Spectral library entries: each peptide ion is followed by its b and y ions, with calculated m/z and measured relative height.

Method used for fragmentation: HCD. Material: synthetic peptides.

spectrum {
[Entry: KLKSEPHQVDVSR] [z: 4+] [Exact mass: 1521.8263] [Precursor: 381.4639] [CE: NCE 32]
175.1190 = 30 y1
242.1863 = 11 b2
262.1510 = 100 y2
274.1607 = 22 b7³⁺
316.8469 = 3 b8³⁺
361.2194 = 83 y3
370.2813 = 2 b3
410.7374 = 32 b7²⁺
420.7198 = 15 y7²⁺
469.2462 = 18 y8²⁺
474.7667 = 8 b8²⁺
476.2463 = 88 y4
575.3148 = 31 y5
577.2834 = 13 y10²⁺
581.8144 = 4 b10²⁺
586.3559 = 3 b5
641.3309 = 3 y11²⁺
703.3734 = 20 y6
840.4323 = 3 y7
937.4850 = 3 y8
}

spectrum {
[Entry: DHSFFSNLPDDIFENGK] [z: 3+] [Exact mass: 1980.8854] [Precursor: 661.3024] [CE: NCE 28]
147.1128 = 1 y1
204.1343 = 7 y2
253.0931 = 8 b2
318.1772 = 6 y3
340.1252 = 5 b3
418.1721 = 5 b7²⁺
447.2198 = 7 y4
474.7141 = 7 b8²⁺
487.1936 = 13 b4
517.7431 = 68 y9²⁺
574.2852 = 4 y10²⁺
594.2882 = 20 y5
634.2620 = 22 b5
707.3723 = 6 y6
721.2940 = 12 b6
822.3992 = 12 y7
835.3369 = 100 b7
937.4261 = 15 y8
948.4210 = 55 b8
1034.4789 = 80 y9
1275.5277 = 2 b11
}

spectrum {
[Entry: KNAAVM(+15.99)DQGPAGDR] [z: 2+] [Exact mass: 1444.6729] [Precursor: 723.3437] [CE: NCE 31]
175.1190 = 50 y1
243.1452 = 25 b2
314.1823 = 25 b3
347.1674 = 17 y3
385.2194 = 25 b4
484.2878 = 42 b5
515.2573 = 25 y5
572.2787 = 58 y6
659.2962 = 17 y13²⁺
700.3373 = 100 y7
746.3502 = 42 b7
815.3642 = 50 y8
962.3996 = 67 y9
1061.4680 = 50 y10
1132.5051 = 42 y11
1203.5422 = 50 y12
1271.5685 = 8 b13
1317.5852 = 50 y13
}

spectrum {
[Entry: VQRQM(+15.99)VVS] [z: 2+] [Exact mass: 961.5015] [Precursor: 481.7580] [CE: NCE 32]
106.0499 = 4 y1
205.1183 = 15 y2
228.1343 = 8 b2
256.6506 = 6 b4²⁺
330.1683 = 100 b5²⁺
379.7025 = 37 b6²⁺
384.2354 = 5 b3
512.2939 = 9 b4
659.3293 = 53 b5
735.3818 = 8 y6
758.3978 = 64 b6
857.4662 = 4 b7
863.4404 = 5 y7
}

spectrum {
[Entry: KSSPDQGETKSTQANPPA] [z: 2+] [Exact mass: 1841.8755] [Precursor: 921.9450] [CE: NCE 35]
187.1077 = 24 y2
284.1605 = 100 y3
303.1663 = 2 b3
398.2034 = 3 y4
515.2460 = 4 b5
643.3046 = 1 b6
723.3470 = 3 b14²⁺
780.3685 = 5 b15²⁺
828.8948 = 6 b16²⁺
930.4163 = 2 b9
1058.5112 = 2 b10
1559.7296 = 4 b15
}

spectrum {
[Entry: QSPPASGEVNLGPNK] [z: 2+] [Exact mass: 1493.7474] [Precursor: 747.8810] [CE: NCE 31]
147.1128 = 1 y1
216.0979 = 2 b2
313.1506 = 1 b3
358.2085 = 4 y3
415.2299 = 8 y4
528.3140 = 2 y5
591.8093 = 10 y12²⁺
640.3357 = 100 y13²⁺
642.3569 = 3 y6
741.4254 = 2 y7
870.4680 = 1 y8
927.4894 = 5 y9
1014.5214 = 8 y10
1085.5586 = 4 y11
1182.6113 = 12 y12
1279.6641 = 8 y13
}